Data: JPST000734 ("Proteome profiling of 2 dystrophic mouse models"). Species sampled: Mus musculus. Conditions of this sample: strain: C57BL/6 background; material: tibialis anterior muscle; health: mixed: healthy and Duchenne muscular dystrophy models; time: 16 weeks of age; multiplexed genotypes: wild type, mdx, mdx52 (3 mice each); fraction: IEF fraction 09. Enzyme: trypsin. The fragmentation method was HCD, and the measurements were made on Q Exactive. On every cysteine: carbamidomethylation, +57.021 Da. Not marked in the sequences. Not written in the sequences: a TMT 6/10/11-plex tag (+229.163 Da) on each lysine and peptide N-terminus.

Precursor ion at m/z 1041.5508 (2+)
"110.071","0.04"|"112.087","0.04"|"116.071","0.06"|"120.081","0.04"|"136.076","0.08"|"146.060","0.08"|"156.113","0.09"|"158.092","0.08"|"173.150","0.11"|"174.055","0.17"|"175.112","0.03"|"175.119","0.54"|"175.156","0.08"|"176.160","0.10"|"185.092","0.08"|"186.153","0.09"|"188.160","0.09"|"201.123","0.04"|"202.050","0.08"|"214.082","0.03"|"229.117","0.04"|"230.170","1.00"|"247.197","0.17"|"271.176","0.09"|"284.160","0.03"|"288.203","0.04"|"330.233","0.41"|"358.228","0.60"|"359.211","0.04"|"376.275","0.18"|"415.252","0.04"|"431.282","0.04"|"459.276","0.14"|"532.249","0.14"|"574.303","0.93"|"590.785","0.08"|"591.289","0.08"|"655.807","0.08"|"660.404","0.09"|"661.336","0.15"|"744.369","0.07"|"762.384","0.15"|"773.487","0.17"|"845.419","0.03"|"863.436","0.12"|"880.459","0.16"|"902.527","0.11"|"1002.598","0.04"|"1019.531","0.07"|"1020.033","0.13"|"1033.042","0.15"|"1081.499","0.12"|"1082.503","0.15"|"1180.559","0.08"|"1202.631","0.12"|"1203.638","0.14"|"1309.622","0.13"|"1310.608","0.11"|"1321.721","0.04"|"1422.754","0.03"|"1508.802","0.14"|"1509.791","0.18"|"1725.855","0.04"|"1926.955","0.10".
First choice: QTDSTTW[Dioxidation]VELATTVIR, 90%
PTMs: dioxidation on W7
Calculated monoisotopic mass: 2081.0844 Da
Mass error: +1.3 ppm
Share of listed intensity explained: 67%
Cleavages seen: 12 of 15
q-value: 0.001
Taxon: Mus musculus
Observed mass: 2081.087 Da
Stretches of unproven order: A11-V14
Fragment ions: {"112.087": "imm. R-NH3", "158.092": "y1-NH3", "175.119": "y1", "201.123": "internal TV", "229.117": "internal VE", "230.170": "intact tag", "271.176": "y2-NH3", "288.203": "y2", "330.233": "a1", "358.228": "b1", "415.252": "internal TTVI", "431.282": "a2", "459.276": "b2", "574.303": "b3", "660.404": "y6", "661.336": "b4", "744.369": "b5-H2O", "762.384": "b5", "773.487": "y7", "845.419": "b6-H2O", "863.436": "b6", "902.527": "y8", "1033.042": "p-NH3^2+", "1081.499": "b7", "1082.503": "b7 isotope", "1180.559": "b8", "1202.631": "y10-NH3", "1203.638": "y10-NH3 isotope", "1309.622": "b9", "1508.802": "y13"}